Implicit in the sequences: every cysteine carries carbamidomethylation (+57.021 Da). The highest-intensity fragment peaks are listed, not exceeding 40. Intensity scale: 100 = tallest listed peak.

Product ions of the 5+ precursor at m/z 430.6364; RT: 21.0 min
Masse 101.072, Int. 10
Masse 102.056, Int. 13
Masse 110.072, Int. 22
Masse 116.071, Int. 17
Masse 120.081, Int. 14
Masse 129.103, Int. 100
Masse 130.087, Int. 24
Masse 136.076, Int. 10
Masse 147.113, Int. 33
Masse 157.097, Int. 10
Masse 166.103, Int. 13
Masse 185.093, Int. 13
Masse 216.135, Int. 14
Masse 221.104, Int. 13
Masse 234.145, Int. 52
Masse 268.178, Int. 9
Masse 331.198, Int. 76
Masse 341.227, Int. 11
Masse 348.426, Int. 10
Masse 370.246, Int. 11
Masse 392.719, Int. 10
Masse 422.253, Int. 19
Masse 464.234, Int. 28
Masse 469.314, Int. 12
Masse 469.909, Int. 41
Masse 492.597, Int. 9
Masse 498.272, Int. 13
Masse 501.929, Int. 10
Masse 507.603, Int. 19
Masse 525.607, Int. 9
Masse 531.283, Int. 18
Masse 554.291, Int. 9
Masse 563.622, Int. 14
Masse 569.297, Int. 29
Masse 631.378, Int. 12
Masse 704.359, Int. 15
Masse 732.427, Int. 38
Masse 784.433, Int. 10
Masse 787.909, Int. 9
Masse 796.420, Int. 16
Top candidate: KRIAAEDQSHRDLANLPSK
Match confidence: 0.90
Mods: none | Formula: C90H153N31O30 | Monoisotopic mass: 2148.1400 Da | Precursor error: +2.6 ppm | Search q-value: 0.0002 | Order taken from the database: K1-D7, Q8-D12
Ion assignments:
101.072,Imm-Q
102.056,Imm-E
110.072,Imm-H
129.103,y1-H2O
130.087,y1-NH3
147.113,y1
157.097,y3-H2O++
166.103,y3++
185.093,PS internal
216.135,y2-H2O
234.145,y2
268.178,b2-NH3
331.198,y3
392.719,b7++
469.909,b12+++
507.603,b13+++
531.283,b14+++
569.297,b15+++
704.359,b12++
784.433,b7
787.909,b14-NH3++
796.420,b14++

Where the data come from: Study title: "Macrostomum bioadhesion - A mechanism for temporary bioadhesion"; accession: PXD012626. Sample from Macrostomum lignano. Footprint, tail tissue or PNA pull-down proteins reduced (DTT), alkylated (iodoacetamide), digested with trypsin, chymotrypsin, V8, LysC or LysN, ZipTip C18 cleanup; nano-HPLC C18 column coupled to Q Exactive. Sample details: strain: DV1; material: tail tissue; extract: deglycosylated. Digestion enzyme: Lys-N. How were the spectra acquired? On Q Exactive, using HCD.